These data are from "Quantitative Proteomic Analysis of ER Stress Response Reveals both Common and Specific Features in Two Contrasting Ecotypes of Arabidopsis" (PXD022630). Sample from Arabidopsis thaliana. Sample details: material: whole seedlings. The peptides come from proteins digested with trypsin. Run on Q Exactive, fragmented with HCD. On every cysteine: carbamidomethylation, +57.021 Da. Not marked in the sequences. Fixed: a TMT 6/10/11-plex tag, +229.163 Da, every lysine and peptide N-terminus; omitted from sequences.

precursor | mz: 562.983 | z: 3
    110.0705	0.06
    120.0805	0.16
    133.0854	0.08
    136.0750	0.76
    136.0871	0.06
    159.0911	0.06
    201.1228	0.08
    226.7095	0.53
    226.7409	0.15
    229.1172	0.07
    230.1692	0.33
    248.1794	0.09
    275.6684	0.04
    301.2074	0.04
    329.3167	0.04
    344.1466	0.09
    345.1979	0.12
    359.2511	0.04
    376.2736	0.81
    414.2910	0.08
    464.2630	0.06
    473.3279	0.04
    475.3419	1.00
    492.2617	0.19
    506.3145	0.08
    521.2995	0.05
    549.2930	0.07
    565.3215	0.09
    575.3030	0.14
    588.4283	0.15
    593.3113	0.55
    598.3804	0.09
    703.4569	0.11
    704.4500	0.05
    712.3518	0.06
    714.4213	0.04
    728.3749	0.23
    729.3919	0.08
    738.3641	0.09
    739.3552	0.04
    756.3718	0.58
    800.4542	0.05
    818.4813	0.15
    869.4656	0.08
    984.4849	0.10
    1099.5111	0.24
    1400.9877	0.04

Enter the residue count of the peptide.
It contains 10 residues.

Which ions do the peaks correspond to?
mz,ion
376.2736,y1
475.3419,y2
588.4283,y3
703.4569,y4
818.4813,y5
345.1979,b1
492.2617,b2
593.3113,b3
756.3718,b4
869.4656,b5
984.4849,b6
1099.5111,b7
359.2511,y1-NH3
800.4542,y5-H2O
575.3030,b3-H2O
738.3641,b4-H2O
464.2630,a2
565.3215,a3
728.3749,a4
201.1228,internal ID-CO
229.1172,internal ID
344.1466,internal IDD
120.0805,imm. F
136.0750,imm. Y
230.1692,cleaved tag
704.4500,y4 13C
739.3552,b4-H2O 13C

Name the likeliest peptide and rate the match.
DFTYIDDIVK
How sure: 99%

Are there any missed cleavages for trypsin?
Count: 0.